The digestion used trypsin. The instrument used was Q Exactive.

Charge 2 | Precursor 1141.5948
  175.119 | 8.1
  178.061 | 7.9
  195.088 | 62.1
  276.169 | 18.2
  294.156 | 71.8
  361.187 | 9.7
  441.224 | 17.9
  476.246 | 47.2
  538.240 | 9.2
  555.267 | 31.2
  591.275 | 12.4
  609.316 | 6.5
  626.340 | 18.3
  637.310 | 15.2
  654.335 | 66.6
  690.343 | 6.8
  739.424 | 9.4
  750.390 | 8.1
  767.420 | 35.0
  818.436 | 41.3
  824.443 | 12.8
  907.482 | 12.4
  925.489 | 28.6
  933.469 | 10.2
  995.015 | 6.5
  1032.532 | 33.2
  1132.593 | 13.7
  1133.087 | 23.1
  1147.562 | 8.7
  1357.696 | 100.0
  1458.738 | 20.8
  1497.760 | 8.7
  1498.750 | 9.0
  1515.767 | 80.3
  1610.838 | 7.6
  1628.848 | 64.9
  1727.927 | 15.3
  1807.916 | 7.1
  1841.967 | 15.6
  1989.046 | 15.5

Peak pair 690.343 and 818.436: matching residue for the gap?
Spacing 128.093 -> lysine (K), residue mass 128.095.

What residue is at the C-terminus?
That is arginine (R).

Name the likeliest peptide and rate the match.
GHVFNVLGTPLDVDKVDAETR (0.99)

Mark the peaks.
175.119: y1
195.088: b2
276.169: y2
294.156: b3
361.187: int. VFN
441.224: b4
476.246: y4
538.240: b5-NH3
555.267: b5
591.275: y5
626.340: a6
637.310: b6-NH3
654.335: b6
690.343: y6
739.424: a7
750.390: b7-NH3
767.420: b7
818.436: y7
824.443: b8
907.482: b9-H2O
925.489: b9
933.469: y8
995.015: y18(2+)
1032.532: y9
1132.593: precursor-H2O(2+)
1133.087: precursor-NH3(2+)
1147.562: y10
1357.696: y12
1458.738: y13
1497.760: y14-H2O
1498.750: y14-NH3
1515.767: y14
1610.838: y15-H2O
1628.848: y15
1727.927: y16
1841.967: y17
1989.046: y18